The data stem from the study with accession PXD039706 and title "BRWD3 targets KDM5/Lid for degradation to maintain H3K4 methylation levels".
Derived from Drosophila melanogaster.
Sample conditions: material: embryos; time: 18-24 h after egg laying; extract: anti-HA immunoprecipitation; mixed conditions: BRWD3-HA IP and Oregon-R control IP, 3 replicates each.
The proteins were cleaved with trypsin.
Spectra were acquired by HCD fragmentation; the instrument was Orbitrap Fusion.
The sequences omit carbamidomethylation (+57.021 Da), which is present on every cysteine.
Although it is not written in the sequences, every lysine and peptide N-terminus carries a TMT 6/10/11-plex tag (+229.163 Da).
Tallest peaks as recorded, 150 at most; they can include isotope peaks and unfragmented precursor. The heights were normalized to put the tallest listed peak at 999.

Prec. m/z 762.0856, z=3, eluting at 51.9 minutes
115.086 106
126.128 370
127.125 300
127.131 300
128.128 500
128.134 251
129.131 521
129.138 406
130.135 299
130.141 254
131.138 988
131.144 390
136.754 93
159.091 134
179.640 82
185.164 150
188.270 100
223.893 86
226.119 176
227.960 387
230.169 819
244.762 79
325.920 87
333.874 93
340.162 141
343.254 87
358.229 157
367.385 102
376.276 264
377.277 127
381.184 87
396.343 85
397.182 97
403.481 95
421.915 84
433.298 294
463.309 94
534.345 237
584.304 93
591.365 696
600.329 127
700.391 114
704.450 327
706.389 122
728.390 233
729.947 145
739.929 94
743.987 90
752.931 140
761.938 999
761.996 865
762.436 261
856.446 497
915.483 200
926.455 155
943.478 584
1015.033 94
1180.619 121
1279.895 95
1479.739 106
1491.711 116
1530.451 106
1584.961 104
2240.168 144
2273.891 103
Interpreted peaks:
  376.276 y1 +K
  433.298 y2 +G
  534.345 y3 +T
  591.365 y4 +G
  704.450 y5 +L
  358.229 b1 +Q
  600.329 b3 +QN
  728.390 b4 +Q
  856.446 b5 +Q
  943.478 b6 +S
  706.389 y12-NH3²⁺
  926.455 b6-NH3
  700.391 a4
  915.483 a6
  226.119 internal-PQ
  340.162 internal-PQN
  397.182 internal-PQNG
  230.169 intact tag
  126.128 reporter
  127.125 reporter
  127.131 reporter
  128.128 reporter
  128.134 reporter
  129.131 reporter
  129.138 reporter
  130.135 reporter
  130.141 reporter
  131.138 reporter
  131.144 reporter
  377.277 y1 iso1
Top candidate: QQNQQSPQNGLQLGTGK
Conf.: 99%
Mods: only the fixed ones | Formula: C90[13C]8H164N28[15N]2O32 | Backbone bonds with an ion: 10 of 16 | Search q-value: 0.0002 | From protein: Ubiquitin carboxyl-terminal hydrolase 36 (scny, Q9VRP5) | Protein positions: 546-562 | Species: Drosophila melanogaster | Order not fixed by the main ion series: Q2-N3, P7-Q12